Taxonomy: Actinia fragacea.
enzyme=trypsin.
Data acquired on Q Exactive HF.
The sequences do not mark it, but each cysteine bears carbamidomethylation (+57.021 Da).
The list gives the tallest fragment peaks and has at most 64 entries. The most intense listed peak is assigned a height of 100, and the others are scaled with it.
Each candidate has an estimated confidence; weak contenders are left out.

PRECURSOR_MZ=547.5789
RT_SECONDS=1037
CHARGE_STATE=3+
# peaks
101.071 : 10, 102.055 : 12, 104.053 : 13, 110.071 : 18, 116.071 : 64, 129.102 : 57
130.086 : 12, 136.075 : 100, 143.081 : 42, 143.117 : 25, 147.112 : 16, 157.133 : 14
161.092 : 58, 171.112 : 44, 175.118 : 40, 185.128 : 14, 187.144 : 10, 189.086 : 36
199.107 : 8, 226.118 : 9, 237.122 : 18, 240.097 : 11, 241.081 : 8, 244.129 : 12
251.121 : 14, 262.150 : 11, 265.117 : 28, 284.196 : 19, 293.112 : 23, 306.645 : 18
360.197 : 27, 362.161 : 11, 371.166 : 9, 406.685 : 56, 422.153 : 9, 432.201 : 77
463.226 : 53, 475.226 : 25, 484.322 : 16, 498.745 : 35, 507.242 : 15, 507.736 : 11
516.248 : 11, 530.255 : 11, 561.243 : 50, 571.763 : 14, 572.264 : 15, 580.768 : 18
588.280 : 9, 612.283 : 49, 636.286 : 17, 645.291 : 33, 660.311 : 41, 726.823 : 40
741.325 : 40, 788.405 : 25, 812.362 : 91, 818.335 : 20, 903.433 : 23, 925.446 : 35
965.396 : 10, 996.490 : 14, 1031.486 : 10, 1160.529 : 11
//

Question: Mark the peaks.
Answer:
136.075 → imm Y
432.201 → y3
161.092 → a2
561.243 → y4
660.311 → y5
175.118 → y1
726.823 → y11++
189.086 → b2
645.291 → y10++
788.405 → y6
903.433 → y7
580.768 → y9++
636.286 → y10-H2O++
507.242 → y8-H2O++
572.264 → y9-H2O++ isotope
571.763 → y9-H2O++
102.055 → imm E
1160.529 → y9
516.248 → y8++
507.736 → y8-NH3++
101.071 → imm Q
1031.486 → y8
422.153 → internal YEE

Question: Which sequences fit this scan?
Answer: STYEEQDKVEPCR
Certainty: 99%

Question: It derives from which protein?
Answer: Mitochondrial-processing peptidase subunit beta (LOC116305449, A0A6P8IZ41, Actinia tenebrosa), residues 262 to 274.